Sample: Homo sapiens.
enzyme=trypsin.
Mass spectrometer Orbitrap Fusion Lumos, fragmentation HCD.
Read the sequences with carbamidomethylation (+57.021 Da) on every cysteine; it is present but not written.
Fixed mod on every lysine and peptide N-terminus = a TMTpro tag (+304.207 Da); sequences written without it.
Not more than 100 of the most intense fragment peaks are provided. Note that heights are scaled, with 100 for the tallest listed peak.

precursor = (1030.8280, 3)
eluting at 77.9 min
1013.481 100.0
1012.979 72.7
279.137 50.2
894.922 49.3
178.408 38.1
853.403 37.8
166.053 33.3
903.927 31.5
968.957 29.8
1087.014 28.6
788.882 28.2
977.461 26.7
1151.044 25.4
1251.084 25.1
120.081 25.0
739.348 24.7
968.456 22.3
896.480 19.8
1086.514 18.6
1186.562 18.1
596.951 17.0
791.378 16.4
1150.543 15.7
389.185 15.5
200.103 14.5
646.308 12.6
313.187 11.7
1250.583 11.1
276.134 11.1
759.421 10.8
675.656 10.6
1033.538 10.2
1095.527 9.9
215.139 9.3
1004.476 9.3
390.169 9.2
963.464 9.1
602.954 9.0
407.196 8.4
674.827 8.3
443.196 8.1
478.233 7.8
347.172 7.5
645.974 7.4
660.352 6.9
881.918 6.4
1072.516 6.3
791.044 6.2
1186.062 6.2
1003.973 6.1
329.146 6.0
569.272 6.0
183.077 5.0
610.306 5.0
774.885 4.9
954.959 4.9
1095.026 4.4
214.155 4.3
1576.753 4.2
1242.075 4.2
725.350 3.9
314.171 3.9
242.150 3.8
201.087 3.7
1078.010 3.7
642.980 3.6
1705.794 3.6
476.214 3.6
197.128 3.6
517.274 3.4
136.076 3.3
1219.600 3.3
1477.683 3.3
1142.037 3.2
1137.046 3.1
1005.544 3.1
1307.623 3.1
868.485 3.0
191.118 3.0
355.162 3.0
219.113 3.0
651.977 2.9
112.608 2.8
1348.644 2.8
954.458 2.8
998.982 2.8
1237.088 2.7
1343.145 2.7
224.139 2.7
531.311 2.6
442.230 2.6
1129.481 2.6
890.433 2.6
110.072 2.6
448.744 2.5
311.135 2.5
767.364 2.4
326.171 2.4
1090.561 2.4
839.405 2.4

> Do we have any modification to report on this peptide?
Yes. Modification list: oxidation on M24.

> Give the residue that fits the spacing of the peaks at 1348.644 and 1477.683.
gap=129.039; residue=glutamate (E); residue mass=129.043

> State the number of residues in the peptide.
24 amino acid residues.

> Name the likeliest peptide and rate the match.
PEEVHHGEEEVETFAFQAEIAQLM(+15.99)
Estimated confidence: firm, 99%

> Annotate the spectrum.
110.072 → immonium H
120.081 → immonium F
166.053 → y1
183.077 → int(AE-H2O)
191.118 → int(FA-CO)
200.103 → int(QA)
201.087 → int(AE)
214.155 → int(QL-CO)
215.139 → y2-CH4SO
219.113 → int(FA)
242.150 → int(QL)
276.134 → int(FQ)
279.137 → y2
311.135 → int(QAE-H2O)
313.187 → int(IAQ)
314.171 → int(AEI)
329.146 → int(QAE)
347.172 → int(AFQ)
389.185 → y3-H2O
390.169 → y3-NH3
407.196 → y3
442.230 → int(QAEI)
448.744 → b5++
476.214 → int(FQAE)
478.233 → y4
517.274 → b6++
531.311 → b2
610.306 → b8++
660.352 → b3
674.827 → b9++
739.348 → b10++
759.421 → b4
788.882 → b11++
853.403 → b12++
868.485 → a5
894.922 → b13-H2O++
896.480 → b5
903.927 → b13++
968.456 → b14-H2O++
968.957 → b14-H2O++ M+1
977.461 → b14++
1003.973 → b15-H2O++
1004.476 → b15-H2O++ M+1
1005.544 → a6
1012.979 → b15++
1013.481 → b15++ M+1
1033.538 → b6
1086.514 → b16++
1087.014 → b16++ M+1
1090.561 → b7
1142.037 → b17-NH3++
1150.543 → b17++
1151.044 → b17++ M+1
1186.062 → b18++
1219.600 → b8
1242.075 → b19-NH3++
1250.583 → b19++
1251.084 → b19++ M+1
1348.644 → b9
1477.683 → b10
1576.753 → b11
1705.794 → b12

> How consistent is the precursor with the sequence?
Theoretical m/z = 1030.8277, thus error = +0.3 ppm.